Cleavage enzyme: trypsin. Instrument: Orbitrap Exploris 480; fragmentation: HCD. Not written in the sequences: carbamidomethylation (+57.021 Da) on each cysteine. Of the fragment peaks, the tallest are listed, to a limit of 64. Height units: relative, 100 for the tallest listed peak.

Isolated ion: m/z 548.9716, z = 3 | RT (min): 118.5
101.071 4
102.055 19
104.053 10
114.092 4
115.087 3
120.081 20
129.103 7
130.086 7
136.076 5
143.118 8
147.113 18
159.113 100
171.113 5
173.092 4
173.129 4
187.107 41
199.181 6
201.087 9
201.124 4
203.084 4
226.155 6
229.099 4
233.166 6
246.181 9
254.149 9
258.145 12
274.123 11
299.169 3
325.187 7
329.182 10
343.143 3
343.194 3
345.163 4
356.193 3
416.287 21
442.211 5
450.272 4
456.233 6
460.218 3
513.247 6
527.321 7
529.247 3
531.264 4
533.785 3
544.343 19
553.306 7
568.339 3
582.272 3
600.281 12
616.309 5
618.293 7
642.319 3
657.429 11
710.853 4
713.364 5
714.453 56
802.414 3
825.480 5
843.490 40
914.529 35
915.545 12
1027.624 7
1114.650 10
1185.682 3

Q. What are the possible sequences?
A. SVAAMASLAEGIQGLVK, 0.99

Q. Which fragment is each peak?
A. immonium Q 101.07, immonium E 102.06, immonium M 104.05, y1-H2O 129.10, y1-NH3 130.09, int VA-CO 143.12, y1 147.11, a2 159.11, int VA 171.11, int AE-CO 173.09, int SL-CO 173.13, b2 187.11, int AE 201.09, int SL 201.12, int AM 203.08, y2 246.18, b3 258.15, int AAM 274.12, int GIQ 299.17, b4 329.18, int GIQG 356.19, y4 416.29, b5-H2O 442.21, b5 460.22, b6-H2O 513.25, y5-NH3 527.32, b6 531.26, y5 544.34, b7-H2O 600.28, b7 618.29, y6 657.43, b8-H2O 713.36, y7 714.45, b9 802.41, y8-H2O 825.48, y8 843.49, y9 914.53, y10 1027.62, y11 1114.65, y12 1185.68

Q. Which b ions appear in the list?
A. b2, b3, b4, b5, b6, b7 and b9.

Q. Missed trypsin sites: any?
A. Zero.